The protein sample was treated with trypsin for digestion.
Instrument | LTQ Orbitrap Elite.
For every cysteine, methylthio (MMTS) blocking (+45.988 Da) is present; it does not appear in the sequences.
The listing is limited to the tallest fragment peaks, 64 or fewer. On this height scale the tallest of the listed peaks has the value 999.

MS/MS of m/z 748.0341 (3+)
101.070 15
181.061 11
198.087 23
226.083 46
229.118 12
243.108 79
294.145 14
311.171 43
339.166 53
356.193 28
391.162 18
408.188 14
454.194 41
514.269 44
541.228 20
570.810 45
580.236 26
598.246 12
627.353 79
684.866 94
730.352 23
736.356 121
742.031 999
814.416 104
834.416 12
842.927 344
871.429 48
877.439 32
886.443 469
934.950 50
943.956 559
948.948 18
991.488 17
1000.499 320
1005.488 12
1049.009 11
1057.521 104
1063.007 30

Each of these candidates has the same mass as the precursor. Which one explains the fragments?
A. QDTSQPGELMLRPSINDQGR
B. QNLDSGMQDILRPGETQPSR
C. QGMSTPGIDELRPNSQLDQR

The answer is QNLDSGMQDILRPGETQPSR, option B.

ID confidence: 99%
Peak annotations:
742.03: precursor-H2O³⁺
943.96: y17²⁺
886.44: y16²⁺
842.93: y15²⁺
1000.50: y18²⁺
814.42: y14²⁺
1057.52: y19²⁺
684.87: y12²⁺
627.35: y11²⁺
243.11: b2
339.17: b3-NH3
934.95: y17-H2O²⁺
871.43: y8
226.08: b2-NH3
570.81: y10²⁺
514.27: y9²⁺
454.19: b4-NH3
877.44: y16-H2O²⁺
356.19: b3
541.23: b5-NH3
991.49: y18-H2O²⁺
101.07: a1
598.25: b6-NH3
229.12: internal LD
834.42: y15-NH3²⁺
1049.01: y19-NH3²⁺